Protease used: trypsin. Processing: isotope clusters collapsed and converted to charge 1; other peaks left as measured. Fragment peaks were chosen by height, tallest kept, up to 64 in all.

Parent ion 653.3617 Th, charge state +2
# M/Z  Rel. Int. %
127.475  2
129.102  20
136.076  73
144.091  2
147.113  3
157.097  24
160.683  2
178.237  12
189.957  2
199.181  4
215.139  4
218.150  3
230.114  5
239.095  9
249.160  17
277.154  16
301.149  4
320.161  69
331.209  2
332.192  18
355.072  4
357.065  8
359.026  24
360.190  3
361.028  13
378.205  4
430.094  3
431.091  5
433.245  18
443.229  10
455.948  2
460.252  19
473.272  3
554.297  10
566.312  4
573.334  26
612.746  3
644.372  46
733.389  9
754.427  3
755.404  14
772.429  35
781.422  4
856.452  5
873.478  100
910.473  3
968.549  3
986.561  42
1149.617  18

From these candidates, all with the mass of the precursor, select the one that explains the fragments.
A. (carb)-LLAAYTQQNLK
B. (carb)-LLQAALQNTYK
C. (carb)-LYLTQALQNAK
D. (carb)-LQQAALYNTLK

Chosen: C ((carb)-LYLTQALQNAK).

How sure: fairly high, 85%
Fragment matches:
| m/z | ion |
|---|---|
| 147.113 | y1 |
| 218.150 | y2 |
| 332.192 | y3 |
| 460.252 | y4 |
| 573.334 | y5 |
| 644.372 | y6 |
| 772.429 | y7 |
| 873.478 | y8 |
| 986.561 | y9 |
| 1149.617 | y10 |
| 157.097 | b1 |
| 320.161 | b2 |
| 433.245 | b3 |
| 733.389 | b6 |
| 443.229 | y4-17 |
| 755.404 | y7-17 |
| 378.205 | y7-17^2 |
| 856.452 | y8-17 |
| 968.549 | y9-18 |
| 566.312 | y10-18^2 |
| 129.102 | a1 |
| 215.139 | LT internal |
| 230.114 | TQ internal |
| 249.160 | YL-28 internal |
| 277.154 | YL internal |
| 301.149 | TQA internal |
| 136.076 | immonium Y |